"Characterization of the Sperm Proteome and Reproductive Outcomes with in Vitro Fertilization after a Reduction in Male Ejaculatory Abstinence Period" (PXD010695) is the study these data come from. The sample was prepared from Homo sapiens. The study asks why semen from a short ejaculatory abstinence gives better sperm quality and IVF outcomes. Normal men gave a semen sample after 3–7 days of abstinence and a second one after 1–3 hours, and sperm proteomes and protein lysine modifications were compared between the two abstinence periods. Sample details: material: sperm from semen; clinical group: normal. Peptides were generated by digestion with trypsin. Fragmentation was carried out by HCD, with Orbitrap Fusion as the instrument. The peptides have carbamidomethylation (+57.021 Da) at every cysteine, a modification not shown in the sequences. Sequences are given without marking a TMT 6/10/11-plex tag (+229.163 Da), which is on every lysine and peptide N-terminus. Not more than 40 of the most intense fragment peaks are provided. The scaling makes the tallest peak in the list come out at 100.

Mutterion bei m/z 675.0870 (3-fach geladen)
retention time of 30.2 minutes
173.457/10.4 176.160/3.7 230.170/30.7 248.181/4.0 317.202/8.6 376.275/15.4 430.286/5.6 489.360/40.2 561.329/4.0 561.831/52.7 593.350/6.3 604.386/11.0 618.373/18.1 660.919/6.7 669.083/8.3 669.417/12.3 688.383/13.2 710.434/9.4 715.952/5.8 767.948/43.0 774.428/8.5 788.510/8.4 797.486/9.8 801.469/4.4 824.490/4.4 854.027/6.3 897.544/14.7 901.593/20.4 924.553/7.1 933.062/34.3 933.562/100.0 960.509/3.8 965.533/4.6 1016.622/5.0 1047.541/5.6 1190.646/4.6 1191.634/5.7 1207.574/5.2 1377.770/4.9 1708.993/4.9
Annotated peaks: y1 376.275, y2 489.360, y3 604.386, y5 788.510, y6 901.593, y7 1016.622, y9^2 715.952, y10^2 797.486, y11^2 854.027, b1 317.202, b2 430.286, b3 593.350, b6^2 561.831, b7^2 618.373, b9^2 710.434, b10^2 767.948, b11^2 824.490, precursor-H2O^3 669.083, whole tag 230.170, precursor-H2O^3 13C 669.417
Peptide: SLYGKDLIADLK (prob. 0.99)
Calculated monoisotopic mass: 2022.2334 Da; Precursor mass error: +2.9 ppm; Backbone bonds with an ion: 9 of 11; Organism: Homo sapiens; Order taken from the database: G4-K5, I8-A9